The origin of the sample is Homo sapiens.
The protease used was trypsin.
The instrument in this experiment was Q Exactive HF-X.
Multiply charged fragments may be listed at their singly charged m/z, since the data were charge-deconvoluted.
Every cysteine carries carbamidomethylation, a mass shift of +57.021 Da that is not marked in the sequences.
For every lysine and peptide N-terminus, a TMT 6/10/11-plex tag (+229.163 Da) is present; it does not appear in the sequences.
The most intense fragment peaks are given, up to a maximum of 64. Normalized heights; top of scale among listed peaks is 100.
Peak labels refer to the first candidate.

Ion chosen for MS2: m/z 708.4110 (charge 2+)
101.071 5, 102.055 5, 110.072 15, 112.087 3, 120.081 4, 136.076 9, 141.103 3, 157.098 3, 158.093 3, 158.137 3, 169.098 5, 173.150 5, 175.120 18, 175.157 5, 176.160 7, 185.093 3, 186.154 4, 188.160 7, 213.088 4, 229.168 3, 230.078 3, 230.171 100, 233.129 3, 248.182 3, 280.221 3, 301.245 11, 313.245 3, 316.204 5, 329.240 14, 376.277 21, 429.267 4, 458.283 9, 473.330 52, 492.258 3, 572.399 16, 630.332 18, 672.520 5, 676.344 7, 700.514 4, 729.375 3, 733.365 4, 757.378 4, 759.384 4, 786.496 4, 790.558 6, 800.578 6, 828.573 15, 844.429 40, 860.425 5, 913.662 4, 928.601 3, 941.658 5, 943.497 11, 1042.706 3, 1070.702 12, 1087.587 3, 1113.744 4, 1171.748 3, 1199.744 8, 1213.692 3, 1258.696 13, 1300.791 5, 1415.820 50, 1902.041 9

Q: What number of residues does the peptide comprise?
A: It has 9 residues.

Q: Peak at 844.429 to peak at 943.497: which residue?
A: Observed 99.068, residue mass 99.068, matched to valine (V).

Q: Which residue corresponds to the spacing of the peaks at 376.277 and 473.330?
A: Observed 97.053, residue mass 97.053, matched to proline (P).

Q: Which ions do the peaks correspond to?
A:
m/z 376.277: y1
m/z 473.330: y2
m/z 572.399: y3
m/z 786.496: y5
m/z 1087.587: y8
m/z 329.240: b1
m/z 458.283: b2
m/z 630.332: b4
m/z 844.429: b6
m/z 943.497: b7
m/z 301.245: a1
m/z 1415.820: precursor
m/z 102.055: immonium E
m/z 230.171: tag ion

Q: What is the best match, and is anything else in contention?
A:
1) VEGDVDVPK (99%)